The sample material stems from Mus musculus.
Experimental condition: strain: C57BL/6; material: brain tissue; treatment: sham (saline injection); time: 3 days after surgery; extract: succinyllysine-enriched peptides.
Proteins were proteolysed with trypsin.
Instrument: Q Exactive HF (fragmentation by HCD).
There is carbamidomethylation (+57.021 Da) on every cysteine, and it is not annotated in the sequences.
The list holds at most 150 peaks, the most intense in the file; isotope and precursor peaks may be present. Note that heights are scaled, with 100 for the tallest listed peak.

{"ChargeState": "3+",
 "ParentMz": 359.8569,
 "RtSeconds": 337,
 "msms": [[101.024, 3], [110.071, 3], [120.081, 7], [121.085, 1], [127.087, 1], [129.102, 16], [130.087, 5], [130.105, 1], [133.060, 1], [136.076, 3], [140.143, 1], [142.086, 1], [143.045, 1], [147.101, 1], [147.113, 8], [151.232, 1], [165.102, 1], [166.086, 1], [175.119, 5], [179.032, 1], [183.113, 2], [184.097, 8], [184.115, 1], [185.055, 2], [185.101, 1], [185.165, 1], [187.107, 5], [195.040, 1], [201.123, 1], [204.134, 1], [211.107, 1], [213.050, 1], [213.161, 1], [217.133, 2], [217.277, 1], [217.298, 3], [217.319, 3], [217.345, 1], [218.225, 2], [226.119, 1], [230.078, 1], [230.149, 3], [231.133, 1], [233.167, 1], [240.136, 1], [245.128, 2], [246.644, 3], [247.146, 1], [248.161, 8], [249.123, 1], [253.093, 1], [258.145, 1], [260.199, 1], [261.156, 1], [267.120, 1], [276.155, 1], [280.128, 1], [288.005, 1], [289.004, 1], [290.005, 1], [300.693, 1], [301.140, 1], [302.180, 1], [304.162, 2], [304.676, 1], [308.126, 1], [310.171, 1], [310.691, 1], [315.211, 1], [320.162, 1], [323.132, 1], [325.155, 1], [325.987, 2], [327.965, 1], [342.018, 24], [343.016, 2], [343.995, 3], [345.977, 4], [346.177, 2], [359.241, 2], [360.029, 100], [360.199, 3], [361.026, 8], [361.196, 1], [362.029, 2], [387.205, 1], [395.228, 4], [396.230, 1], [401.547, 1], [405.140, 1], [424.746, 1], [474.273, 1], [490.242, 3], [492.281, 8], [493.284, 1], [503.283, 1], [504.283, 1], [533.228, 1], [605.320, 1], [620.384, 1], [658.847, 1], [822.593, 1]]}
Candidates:
1. DNK[Succinyl]KPFTK - 0.90
2. DNKK[Succinyl]PFTK - 0.05
Same sequence; the site is what is uncertain.
Molecular formula: C48H76N12O16; Error: -1.3 ppm; Share of listed intensity explained: 24%; Bond coverage: 6 of 7; Organism: Mus musculus; Measured neutral mass: 1076.549 Da; Residues whose order the peaks leave open: D1-N2
Peak labels (first sequence): 129.102: y1-18, 147.113: y1, 248.161: y2, 492.281: y4, 120.081: F immonium, 130.087: y1-17, 395.228: y3, 246.644: y4^2, 230.149: y2-18, 346.177: int PFT, 493.284: y4+i, 310.691: y5^2, 474.273: y4-18, 230.078: b2, 424.746: y6^2, 396.230: y3+i, 121.085: F immonium+i, 130.105: y1-18+i, 247.146: y4^2+i, 302.180: y5-17^2, 231.133: y2-17, 213.050: b2-17